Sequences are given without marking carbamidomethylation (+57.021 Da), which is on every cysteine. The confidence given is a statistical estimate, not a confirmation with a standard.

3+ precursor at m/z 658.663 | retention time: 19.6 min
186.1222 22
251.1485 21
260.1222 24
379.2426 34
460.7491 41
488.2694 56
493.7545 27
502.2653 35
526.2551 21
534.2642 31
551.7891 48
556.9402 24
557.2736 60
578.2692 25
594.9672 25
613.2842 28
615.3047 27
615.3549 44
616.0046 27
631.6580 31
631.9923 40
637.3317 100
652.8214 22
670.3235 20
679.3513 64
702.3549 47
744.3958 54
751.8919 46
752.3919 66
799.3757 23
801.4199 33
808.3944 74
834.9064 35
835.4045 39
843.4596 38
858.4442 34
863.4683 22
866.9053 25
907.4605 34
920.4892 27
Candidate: KLHEQLNGM[Oxidation]VETQM[Oxidation]RK 99%
Elemental formula: C81H140N26O27S2
Calculated mass: 1972.9823 Da
Explained intensity: 48%
Bonds covered: 8 of 15
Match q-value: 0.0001
Source protein: S1/P1 Nuclease (Fjoh_2882, A5FFX0)
Location: 260-275
Taxon: Flavobacterium johnsoniae
Observed mass: 1972.967 Da
Order not fixed by the main ion series: K1-L2, E4-L6, T12-K16
Marked peaks: b(3) at 379.2426, b(8)++ at 460.7491, b(9)++ at 534.2642, y(14)+++ at 578.2692, y(10)++ at 613.2842, y(5)-CH4SO at 615.3549, prec-CH4SO+++ at 637.3317, y(5) at 679.3513, y(6)-CH4SO at 744.3958, y(6) at 808.3944, y(14)-CH4SO++ at 834.9064, y(14)-CH4SO++ isotope at 835.4045, y(7)-CH4SO at 843.4596, b(7) at 863.4683, y(14)++ at 866.9053, y(7) at 907.4605, b(8) at 920.4892

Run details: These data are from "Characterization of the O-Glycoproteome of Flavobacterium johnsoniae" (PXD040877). The sample derives from Flavobacterium johnsoniae UW101. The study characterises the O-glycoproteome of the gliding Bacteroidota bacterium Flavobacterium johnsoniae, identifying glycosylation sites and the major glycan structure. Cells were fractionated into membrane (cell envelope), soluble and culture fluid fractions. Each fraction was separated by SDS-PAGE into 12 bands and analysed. Experimental condition: strain: UW101; material: soluble fraction; extract: SDS-PAGE gel bands, trypsin digest. Enzyme: trypsin. Acquisition was done on Orbitrap Fusion Lumos.